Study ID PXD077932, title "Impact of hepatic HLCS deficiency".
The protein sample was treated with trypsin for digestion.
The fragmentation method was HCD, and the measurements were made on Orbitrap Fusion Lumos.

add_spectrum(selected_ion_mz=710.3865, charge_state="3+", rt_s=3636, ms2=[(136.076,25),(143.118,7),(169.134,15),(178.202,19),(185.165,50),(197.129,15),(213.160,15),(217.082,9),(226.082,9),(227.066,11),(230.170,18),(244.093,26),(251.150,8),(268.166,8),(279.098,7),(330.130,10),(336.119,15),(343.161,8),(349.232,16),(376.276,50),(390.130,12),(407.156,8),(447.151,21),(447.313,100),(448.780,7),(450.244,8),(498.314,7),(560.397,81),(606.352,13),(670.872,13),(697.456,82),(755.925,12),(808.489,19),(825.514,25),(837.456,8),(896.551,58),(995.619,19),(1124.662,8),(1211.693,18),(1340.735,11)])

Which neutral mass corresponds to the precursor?
2128.138 Da, calculated as (m/z − 1.00728) × 3.

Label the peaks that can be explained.
imm. Y 136.076
a2 185.165
b2 213.160
ES internal 217.082
tag ion 230.170
QD internal 244.093
HL internal 251.150
DY internal 279.098
DYG internal 336.119
VQD internal 343.161
y4^2 349.232
y1 376.276
QDY internal 407.156
y2 447.313
y6^2 448.780
AQHL internal 450.244
y7^2 498.314
y3 560.397
y9^2 606.352
y10^2 670.872
y4 697.456
y12^2 755.925
y5-NH3 808.489
y5 825.514
y13^2 837.456
y6 896.551
y7 995.619
y8 1124.662
y9 1211.693
y10 1340.735

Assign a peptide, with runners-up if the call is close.
LVQDYGLESEVAQHLAK[+229.1629]
ID confidence: 0.99
Competing matches: n/a

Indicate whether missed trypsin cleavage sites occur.
There are none.

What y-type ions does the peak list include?
y1, y2, y3, y4, y5, y6, y7, y8, y9, y10, y12 and y13.

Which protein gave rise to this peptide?
Glycerol-3-phosphate dehydrogenase, mitochondrial (Gpd2, Q64521), residues 483 to 499.